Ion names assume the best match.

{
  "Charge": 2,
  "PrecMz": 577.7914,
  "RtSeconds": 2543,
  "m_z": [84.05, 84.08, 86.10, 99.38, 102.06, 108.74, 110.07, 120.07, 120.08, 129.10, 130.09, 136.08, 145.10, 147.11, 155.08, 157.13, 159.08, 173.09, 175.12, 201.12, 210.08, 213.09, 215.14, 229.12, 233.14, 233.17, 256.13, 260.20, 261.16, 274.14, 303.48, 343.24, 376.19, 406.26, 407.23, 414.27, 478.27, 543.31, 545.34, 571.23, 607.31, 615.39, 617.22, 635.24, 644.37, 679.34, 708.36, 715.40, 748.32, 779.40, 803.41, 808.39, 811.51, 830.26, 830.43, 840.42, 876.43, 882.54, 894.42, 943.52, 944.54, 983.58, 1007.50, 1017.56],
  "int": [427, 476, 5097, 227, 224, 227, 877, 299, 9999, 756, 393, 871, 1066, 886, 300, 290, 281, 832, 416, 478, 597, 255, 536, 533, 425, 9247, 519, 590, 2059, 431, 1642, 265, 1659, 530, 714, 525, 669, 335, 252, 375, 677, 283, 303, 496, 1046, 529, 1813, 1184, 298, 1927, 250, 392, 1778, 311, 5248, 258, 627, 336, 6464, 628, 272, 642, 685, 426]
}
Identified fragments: y1 147.11, y2 260.20, y3 407.23, y4 478.27, y5 607.31, y6 708.36, y7 779.40, y8 894.42, y9 1007.50, b2 261.16, b3 376.19, y1-H2O 129.10, y1-NH3 130.09, y3-CH4SO 343.24, y4-CH4SO 414.27, y5-CH4SO 543.31, y6-CH4SO 644.37, y7-CH4SO 715.40, y8-CH4SO 830.43, a2 233.17, int(AT-CO) 145.10, int(AT-H2O) 155.08, int(AT) 173.09, int(LD-CO) 201.12, int(LD) 229.12, imm E-H2O 84.05, imm K-NH3 84.08, imm L/I 86.10, imm E 102.06, imm F 120.08
Possible peptides:
1. FLDATEAM[Oxidation]LK (prob. 99%)
Modifications: oxidation on M8
Elemental formula: C51H83N11O17S
Calculated monoisotopic mass: 1153.5689 Da
Bond coverage: 9 of 9
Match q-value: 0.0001
Measured neutral mass: 1153.568 Da

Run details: The sample was sourced from Drosophila melanogaster. Experimental condition: material: cultured cells; medium: Schneider's Drosophila medium; time: 48 h. Protein digestion was performed with trypsin. Spectra were acquired by HCD fragmentation; the instrument was Q Exactive HF.